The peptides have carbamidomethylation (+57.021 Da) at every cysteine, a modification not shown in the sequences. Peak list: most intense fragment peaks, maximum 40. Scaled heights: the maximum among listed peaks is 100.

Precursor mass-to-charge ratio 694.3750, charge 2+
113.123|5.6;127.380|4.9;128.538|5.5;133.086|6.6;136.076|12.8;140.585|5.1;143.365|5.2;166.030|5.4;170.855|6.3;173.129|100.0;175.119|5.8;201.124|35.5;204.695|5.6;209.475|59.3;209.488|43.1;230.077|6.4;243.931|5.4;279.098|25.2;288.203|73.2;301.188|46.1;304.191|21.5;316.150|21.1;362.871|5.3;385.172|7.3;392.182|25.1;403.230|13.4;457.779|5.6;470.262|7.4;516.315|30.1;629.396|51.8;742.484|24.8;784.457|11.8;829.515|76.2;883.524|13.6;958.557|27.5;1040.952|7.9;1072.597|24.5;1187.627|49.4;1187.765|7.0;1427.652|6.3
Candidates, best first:
* SLDNESILLDLR: almost certain, 99%
Modifications: none
Molecular formula: C59H102N16O22
Calculated mass: 1386.7355 Da
Matched intensity: 60%
Cleavages seen: 10 of 11
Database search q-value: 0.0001
Protein: Ssl1707 protein (ssl1707, P74781)
Location: 2-13
Observed mass: 1386.735 Da
Fragment annotation:
- a2+, 173.129
- y1+, 175.119
- b2+, 201.124
- int DN, 230.077
- y2+, 288.203
- b3+, 316.150
- y3+, 403.230
- y4+, 516.315
- y5+, 629.396
- y6+, 742.484
- y7+, 829.515
- y8+, 958.557
- y9+, 1072.597
- y10+, 1187.627

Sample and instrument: Source organism: Synechocystis sp. PCC 6803 substr. GT-I. Conditions of this sample: strain: PCC 6803 substrain GT-I; material: cells; medium: BG-11; setting: turbidostat photobioreactor, artificial day-night light regime, 7% CO2. Proteins were cut into peptides with trypsin. Tandem mass spectra were obtained on Q Exactive HF by means of HCD fragmentation.